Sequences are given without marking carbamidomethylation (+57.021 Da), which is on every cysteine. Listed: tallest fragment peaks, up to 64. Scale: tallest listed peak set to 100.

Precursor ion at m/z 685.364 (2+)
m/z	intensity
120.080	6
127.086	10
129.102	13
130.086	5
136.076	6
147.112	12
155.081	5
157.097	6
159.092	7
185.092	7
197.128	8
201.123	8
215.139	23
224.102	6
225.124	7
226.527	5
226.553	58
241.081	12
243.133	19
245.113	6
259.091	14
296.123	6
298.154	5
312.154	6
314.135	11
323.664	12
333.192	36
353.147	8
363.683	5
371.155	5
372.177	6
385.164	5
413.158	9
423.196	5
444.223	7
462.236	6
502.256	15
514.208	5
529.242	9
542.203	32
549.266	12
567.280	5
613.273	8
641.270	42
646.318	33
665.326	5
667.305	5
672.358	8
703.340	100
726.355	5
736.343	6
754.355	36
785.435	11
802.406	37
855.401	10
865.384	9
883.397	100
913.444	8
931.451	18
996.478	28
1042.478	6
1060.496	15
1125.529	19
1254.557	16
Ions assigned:
* 215.14 = a2
* 243.13 = b2
* 502.26 = y4
* 129.10 = y1-H2O
* 147.11 = y1
* 785.44 = y7
* 672.36 = y6
* 225.12 = b2-H2O
* 372.18 = b3
* 130.09 = y1-NH3
* 567.28 = b5-H2O
What it could be:
1) ELENVLGLPEEK, 0.90
Mods: none
Molecular formula: C60H100N14O22
Calculated monoisotopic mass: 1368.7137 Da
Matched intensity: 13%
Cleavages seen: 6 of 11
Likely interfering peptide: SMGHEVLEIEEVGPSEWK (3+, m/z 685.99): y2 333.19, b4 413.16, y3 462.24, b5 542.20, y4 549.27, b6 641.27, y5 646.32, y6 703.34, b7 754.36, y7 802.41, b8 883.40, y8 931.45, b9 996.48, y9 1060.50, b10 1125.53, b11 1254.56

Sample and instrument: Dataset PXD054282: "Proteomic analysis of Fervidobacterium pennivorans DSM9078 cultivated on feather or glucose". Sample species: Fervidobacterium pennivorans DSM 9078. Sample details: strain: DSM 9078; genome: CP003260. Protease for the digest: trypsin. Spectra from Orbitrap Exploris 480.